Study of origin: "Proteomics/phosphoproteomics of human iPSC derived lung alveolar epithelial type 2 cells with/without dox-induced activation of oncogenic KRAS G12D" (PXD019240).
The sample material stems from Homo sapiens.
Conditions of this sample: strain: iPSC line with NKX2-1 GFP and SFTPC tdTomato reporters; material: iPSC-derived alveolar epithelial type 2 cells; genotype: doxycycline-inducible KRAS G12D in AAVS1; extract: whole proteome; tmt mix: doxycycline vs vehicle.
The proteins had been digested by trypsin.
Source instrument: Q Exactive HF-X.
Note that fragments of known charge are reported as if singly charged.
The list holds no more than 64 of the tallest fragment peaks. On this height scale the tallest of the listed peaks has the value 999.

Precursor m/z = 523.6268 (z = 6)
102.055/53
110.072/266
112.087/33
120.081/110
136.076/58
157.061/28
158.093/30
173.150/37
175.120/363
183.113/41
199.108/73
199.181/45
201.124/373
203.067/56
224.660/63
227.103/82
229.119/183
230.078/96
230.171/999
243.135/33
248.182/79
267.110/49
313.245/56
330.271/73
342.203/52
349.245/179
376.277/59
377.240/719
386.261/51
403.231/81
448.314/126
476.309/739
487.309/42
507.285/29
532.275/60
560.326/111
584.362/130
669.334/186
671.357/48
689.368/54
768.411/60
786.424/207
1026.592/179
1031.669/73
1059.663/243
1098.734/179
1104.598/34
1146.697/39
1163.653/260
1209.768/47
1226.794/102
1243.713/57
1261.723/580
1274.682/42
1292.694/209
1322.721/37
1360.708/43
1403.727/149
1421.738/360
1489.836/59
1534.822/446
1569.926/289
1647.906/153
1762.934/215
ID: (tmt)-FVPEK(tmt)SDIDLLEEHK(tmt)HELDR
Reliability: 99%
Modifications: a TMT 6/10/11-plex tag on the N-terminus, a TMT 6/10/11-plex tag on K5 and a TMT 6/10/11-plex tag on K15
Calculated mass: 3135.7173 Da
Intensity explained: 84%
Bonds covered: 16 of 19
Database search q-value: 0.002
Protein match: Disheveled-associated activator of morphogenesis 1 (DAAM1, Q9Y4D1)
Protein positions: 734-753
Species: Homo sapiens
Order not shown by the fragments: P3-K5, L18-D19
Peaks accounted for: y1 = 175.120 | y3 = 403.231 | y4 = 532.275 | y5 = 669.334 | y6 = 1026.592 | y7 = 1163.653 | y8 = 1292.694 | y9 = 1421.738 | y10 = 1534.822 | y11 = 1647.906 | y12 = 1762.934 | b1 = 377.240 | b2 = 476.309 | b5 = 1059.663 | b6 = 1146.697 | b7 = 1261.723 | b9 = 1489.836 | y1-NH3 = 158.093 | y8-H2O = 1274.682 | y9-H2O = 1403.727 | b7-H2O = 1243.713 | a1 = 349.245 | a2 = 448.314 | a5 = 1031.669 | internal PE-CO = 199.108 | internal DI-CO = 201.124 | internal SD = 203.067 | internal PE = 227.103 | internal DI = 229.119 | internal LE = 243.135 | internal EH = 267.110 | internal IDL = 342.203 | internal EK(tmt) = 487.309 | internal K(tmt)SD = 560.326 | internal PEK(tmt) = 584.362 | internal EK(tmt)SD = 689.368 | internal PEK(tmt)SD = 786.424 | immonium E = 102.055 | immonium H = 110.072 | immonium R-NH3 = 112.087 | immonium F = 120.081 | tag ion = 230.171